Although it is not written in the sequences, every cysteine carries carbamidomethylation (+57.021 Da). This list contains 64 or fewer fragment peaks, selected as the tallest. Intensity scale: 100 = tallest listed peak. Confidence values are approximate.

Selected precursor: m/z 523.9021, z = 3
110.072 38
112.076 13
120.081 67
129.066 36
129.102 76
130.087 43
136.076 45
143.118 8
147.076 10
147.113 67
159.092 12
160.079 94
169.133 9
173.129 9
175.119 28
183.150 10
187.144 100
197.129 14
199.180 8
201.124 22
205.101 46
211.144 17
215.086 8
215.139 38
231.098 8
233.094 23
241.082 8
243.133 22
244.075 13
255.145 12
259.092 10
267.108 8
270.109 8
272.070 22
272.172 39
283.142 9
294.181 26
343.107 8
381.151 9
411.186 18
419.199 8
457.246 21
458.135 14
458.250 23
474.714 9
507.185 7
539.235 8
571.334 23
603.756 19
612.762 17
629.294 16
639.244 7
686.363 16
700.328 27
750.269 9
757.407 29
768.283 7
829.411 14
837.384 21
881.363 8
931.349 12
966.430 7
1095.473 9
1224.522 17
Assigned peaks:
110.072	H immonium
120.081	F immonium
129.102	y1-H2O
130.087	y1-NH3
136.076	Y immonium
147.113	y1
205.101	a2
215.086	b2-H2O
233.094	b2
294.181	y2
381.151	int(HAGD)
419.199	y7++
457.246	y3
474.714	y8-H2O++
539.235	y9-H2O++
603.756	y10-H2O++
612.762	y10++
629.294	y5
700.328	y6
837.384	y7
966.430	y8
1095.473	y9
1224.522	y10
First choice: MTIEEEHAGDYFK - firm
PTMs: none
Mass error: +1.8 ppm
Bonds covered: 10 of 12
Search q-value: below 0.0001
Taxon: Caenorhabditis elegans
Order taken from the database: M1-T2, G9-D10

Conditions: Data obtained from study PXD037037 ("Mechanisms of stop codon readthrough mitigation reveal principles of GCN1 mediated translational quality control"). Organisms in this study: Caenorhabditis elegans and Homo sapiens. Proteins were cut into peptides with trypsin. Acquisition details: instrument Q Exactive HF, fragmentation HCD.